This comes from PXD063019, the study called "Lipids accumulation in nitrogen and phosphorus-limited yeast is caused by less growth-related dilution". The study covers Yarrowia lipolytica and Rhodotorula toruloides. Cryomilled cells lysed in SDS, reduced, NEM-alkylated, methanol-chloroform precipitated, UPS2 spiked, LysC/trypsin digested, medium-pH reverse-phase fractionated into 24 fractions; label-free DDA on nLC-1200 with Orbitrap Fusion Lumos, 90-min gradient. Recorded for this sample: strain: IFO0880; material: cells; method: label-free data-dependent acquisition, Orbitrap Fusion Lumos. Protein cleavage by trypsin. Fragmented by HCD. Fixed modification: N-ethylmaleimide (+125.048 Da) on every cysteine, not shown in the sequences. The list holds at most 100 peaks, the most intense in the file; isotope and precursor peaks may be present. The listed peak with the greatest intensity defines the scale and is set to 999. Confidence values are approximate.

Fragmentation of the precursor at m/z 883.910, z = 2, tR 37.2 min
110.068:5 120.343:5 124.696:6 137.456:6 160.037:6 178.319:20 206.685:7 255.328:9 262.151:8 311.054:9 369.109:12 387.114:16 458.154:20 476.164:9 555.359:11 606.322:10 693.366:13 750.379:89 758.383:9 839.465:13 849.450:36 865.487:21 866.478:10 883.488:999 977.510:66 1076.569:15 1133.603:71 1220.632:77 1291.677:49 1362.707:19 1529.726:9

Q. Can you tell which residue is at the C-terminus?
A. Arginine (R)

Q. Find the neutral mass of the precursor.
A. 1765.805 Da; that is (m/z − 1.00728) times 2.

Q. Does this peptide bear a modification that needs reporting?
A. No, none to report.

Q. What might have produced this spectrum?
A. DDSSAASGVQVGSSSGLSR
Assignment confidence: near certain, 99%
Other candidates: none

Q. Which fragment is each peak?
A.
m/z 750.379: y8
m/z 1220.632: y13
m/z 1133.603: y12
m/z 977.510: y10
m/z 1291.677: y14
m/z 849.450: y9
m/z 458.154: b5-H2O
m/z 1362.707: y15
m/z 387.114: b4-H2O
m/z 1076.569: y11
m/z 693.366: y7
m/z 606.322: y6
m/z 476.164: b5
m/z 262.151: y2

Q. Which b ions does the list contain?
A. b5.

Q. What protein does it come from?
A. BY PROTMAP: gi|647394599|emb|CDR35830.1| RHTO0S01e08042g1_1 [Rhodosporidium toruloides] (FGENESH: predicted gene_10.5, A0A0K3CKV0, Rhodotorula toruloides), residues 194 to 212.

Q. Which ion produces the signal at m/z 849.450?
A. m/z 849.450 is labelled y9, which refers to the last 9 residues (VGSSSGLSR), charge 1+.

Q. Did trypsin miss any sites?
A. Zero missed sites.